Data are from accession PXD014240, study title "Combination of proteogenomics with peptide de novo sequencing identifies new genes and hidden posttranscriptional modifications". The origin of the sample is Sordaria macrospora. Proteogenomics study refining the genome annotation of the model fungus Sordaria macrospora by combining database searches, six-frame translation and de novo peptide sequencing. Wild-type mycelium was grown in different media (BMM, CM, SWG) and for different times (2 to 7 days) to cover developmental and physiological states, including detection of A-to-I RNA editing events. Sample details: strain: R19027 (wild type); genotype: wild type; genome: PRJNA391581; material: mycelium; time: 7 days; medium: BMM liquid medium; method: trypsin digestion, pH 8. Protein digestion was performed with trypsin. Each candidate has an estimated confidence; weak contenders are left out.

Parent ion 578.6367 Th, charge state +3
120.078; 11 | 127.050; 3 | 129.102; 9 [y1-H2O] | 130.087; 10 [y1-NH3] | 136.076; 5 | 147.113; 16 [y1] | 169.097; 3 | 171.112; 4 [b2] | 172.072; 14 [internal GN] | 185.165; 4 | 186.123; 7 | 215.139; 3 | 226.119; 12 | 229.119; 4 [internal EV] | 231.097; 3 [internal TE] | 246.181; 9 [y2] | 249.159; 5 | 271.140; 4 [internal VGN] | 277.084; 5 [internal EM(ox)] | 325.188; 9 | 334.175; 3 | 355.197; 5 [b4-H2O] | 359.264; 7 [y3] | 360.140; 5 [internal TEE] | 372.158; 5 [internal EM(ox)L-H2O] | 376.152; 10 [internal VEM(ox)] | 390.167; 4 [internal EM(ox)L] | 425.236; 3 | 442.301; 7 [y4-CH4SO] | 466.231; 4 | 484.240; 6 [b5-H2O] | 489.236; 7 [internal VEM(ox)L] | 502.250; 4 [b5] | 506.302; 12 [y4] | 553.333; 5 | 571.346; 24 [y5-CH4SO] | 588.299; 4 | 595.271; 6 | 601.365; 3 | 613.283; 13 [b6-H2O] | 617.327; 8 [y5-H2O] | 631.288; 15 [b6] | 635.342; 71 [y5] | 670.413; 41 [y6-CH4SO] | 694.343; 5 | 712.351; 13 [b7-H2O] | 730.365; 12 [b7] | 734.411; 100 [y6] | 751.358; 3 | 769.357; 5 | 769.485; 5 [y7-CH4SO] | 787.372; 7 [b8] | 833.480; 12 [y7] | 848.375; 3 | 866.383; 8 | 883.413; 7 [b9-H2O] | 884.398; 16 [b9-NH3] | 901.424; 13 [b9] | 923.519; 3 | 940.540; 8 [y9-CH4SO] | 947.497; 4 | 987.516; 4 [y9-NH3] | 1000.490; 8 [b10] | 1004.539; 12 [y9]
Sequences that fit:
#1 LGTTEEVGNVVEM(ox)LVK (near certain, 99%)
PTMs: oxidation on M13 | Molecular formula: C74H128N18O27S | Calculated mass: 1732.8917 Da | Matched intensity: 82% | Source protein: Uncharacterized protein (SMACR_08180, A0A8S8ZIR6) | Residues: 245-260 | Taxon: Sordaria macrospora | Measured neutral mass: 1732.888 Da | Residues whose order the peaks leave open: L1-G2, T3-E5